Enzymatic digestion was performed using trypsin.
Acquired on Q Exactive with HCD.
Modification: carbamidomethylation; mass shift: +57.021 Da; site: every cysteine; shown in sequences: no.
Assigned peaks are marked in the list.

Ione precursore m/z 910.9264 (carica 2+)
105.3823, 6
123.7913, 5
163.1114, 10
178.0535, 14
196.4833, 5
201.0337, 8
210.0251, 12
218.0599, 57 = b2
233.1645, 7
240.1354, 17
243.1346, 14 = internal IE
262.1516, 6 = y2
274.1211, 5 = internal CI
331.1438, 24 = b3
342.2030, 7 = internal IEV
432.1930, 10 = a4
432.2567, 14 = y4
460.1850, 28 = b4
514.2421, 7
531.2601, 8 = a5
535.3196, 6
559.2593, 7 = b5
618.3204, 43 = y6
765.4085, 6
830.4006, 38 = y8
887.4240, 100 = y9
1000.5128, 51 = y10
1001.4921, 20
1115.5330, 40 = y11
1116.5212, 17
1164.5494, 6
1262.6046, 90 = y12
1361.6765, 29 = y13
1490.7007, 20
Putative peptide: GCIEVFDLGPDGEGLSR
How sure: very strong, 99%
Chemical formula: C77H121N21O28S
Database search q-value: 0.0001
Neutral mass: 1819.838 Da
Residues the ladder does not order: G1-C2, P10-D11, G12-E13, G14-L15, S16-R17